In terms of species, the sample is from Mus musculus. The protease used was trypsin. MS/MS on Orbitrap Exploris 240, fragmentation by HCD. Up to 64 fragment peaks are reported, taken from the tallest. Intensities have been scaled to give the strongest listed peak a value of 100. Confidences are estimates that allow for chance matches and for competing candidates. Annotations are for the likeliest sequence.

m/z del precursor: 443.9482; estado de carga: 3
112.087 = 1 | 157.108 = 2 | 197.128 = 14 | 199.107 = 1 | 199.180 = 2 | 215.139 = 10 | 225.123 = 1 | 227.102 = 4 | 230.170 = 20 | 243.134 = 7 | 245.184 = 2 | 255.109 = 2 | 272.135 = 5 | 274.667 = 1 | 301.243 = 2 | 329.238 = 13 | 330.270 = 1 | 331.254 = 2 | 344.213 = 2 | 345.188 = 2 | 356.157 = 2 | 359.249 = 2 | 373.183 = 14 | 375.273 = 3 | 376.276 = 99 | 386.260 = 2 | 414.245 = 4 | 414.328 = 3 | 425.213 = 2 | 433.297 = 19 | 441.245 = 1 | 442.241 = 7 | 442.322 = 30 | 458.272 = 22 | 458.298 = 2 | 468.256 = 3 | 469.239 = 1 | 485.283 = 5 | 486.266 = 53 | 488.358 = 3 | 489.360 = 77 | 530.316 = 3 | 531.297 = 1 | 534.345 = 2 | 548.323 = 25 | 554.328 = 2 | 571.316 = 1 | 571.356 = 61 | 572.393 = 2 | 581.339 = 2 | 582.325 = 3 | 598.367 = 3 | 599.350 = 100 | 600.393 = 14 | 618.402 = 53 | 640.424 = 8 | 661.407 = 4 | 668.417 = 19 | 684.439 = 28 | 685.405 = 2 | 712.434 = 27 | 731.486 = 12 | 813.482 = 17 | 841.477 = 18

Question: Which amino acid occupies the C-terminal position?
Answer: Lysine [K].

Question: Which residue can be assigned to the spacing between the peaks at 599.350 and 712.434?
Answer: A residue mass of 113.084, that of leucine or isoleucine (L/I), matches the observed gap of 113.084.

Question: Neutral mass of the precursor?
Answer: 1328.823 Da, found by subtracting 1.00728 from the m/z and multiplying the difference by 3.

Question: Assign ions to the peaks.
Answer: {"y1": 376.276, "y2": 489.360, "y2^2+": 245.184, "y3": 618.402, "y4": 731.486, "b4": 486.266, "b5": 599.350, "b6": 712.434, "b7": 841.477, "y1-17": 359.249, "y3-18": 600.393, "b4-18": 468.256, "b4-17": 469.239, "b5-18": 581.339, "b5-17": 582.325, "a4": 458.272, "a5": 571.356, "a6": 684.439, "a7": 813.482, "internal LE-28": 215.139, "internal LE-18": 225.123, "internal LE": 243.134, "imm. R-17": 112.087, "tag ion": 230.170}

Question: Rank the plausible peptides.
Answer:
#1 SRLELLELK[+229.1629], probability 0.95
#2 SRELLLELK[+229.1629], probability 0.05

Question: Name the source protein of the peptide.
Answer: SH3 domain-containing protein 21 (Sh3d21, Q7TSG5), residues 497 to 505.

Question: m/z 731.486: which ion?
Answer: Assignment for m/z 731.486: y4, i.e. the last 4 residues (LELK), charge 1+.